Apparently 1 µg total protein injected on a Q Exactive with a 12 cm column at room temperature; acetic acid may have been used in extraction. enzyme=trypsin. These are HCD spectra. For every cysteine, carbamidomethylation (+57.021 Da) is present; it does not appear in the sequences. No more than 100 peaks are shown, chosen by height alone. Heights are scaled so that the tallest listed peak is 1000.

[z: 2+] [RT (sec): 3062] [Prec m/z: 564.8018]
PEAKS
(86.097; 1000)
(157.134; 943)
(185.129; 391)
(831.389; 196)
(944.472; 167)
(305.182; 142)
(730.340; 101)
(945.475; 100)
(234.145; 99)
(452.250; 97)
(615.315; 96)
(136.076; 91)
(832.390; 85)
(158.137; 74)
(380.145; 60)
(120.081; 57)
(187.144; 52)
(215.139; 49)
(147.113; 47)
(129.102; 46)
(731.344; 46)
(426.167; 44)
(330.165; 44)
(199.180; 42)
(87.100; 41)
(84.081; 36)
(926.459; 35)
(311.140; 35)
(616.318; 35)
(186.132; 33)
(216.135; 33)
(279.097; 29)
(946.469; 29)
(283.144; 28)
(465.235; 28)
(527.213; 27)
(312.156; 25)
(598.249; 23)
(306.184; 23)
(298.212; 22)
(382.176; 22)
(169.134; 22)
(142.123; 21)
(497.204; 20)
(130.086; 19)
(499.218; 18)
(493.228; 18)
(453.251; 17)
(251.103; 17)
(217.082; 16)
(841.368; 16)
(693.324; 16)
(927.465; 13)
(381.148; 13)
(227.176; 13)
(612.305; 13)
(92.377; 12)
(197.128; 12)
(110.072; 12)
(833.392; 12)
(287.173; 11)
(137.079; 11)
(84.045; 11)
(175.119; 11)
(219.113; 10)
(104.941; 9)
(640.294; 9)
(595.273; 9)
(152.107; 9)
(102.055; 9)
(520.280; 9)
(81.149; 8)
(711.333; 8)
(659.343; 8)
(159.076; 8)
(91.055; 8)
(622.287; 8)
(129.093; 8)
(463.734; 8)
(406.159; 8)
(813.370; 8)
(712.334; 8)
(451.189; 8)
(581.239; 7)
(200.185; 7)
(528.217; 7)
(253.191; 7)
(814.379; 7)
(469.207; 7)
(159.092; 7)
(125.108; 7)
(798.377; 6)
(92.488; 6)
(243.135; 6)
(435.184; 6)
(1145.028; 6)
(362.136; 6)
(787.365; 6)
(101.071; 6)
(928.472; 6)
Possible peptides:
* AILTDYFASK (99%)
Mods: none
Precursor mass error: +2.5 ppm
Cleavages seen: 8 of 9
Observed mass: 1127.589 Da
Stretches of unproven order: A1-I2
Interpreted peaks: [(84.081, "imm(K-NH3)"), (86.097, "imm(L/I)"), (87.100, "imm(L/I) iso1"), (120.081, "imm(F)"), (129.102, "y1-H2O"), (130.086, "y1-NH3"), (136.076, "imm(Y)"), (137.079, "imm(Y) iso1"), (147.113, "y1"), (157.134, "a2"), (158.137, "a2 iso1"), (159.076, "internal AS"), (185.129, "b2"), (186.132, "b2 iso1"), (187.144, "internal LT-CO"), (197.128, "internal LT-H2O"), (199.180, "internal IL-CO"), (200.185, "internal IL-CO iso1"), (215.139, "internal LT"), (216.135, "y2-H2O"), (217.082, "internal TD"), (219.113, "internal FA"), (227.176, "internal IL"), (234.145, "y2"), (251.103, "internal DY-CO"), (279.097, "internal DY"), (283.144, "internal YF-CO"), (287.173, "y3-H2O"), (298.212, "b3"), (305.182, "y3"), (306.184, "y3 iso1"), (311.140, "internal YF"), (312.156, "internal LTD-H2O"), (330.165, "internal LTD"), (362.136, "internal TDY-H2O"), (380.145, "internal TDY"), (381.148, "internal TDY iso1"), (382.176, "internal YFA"), (426.167, "internal DYF"), (452.250, "y4"), (453.251, "y4 iso1"), (463.734, "y8-H2O 2+"), (469.207, "internal YFAS"), (493.228, "internal LTDY"), (497.204, "internal DYFA"), (520.280, "y9-H2O 2+"), (527.213, "internal TDYF"), (528.217, "internal TDYF iso1"), (615.315, "y5"), (616.318, "y5 iso1"), (659.343, "b6-H2O"), (730.340, "y6"), (731.344, "y6 iso1"), (831.389, "y7"), (832.390, "y7 iso1"), (833.392, "y7 iso2"), (926.459, "y8-H2O"), (927.465, "y8-H2O iso1"), (928.472, "y8-H2O iso2"), (944.472, "y8"), (945.475, "y8 iso1")]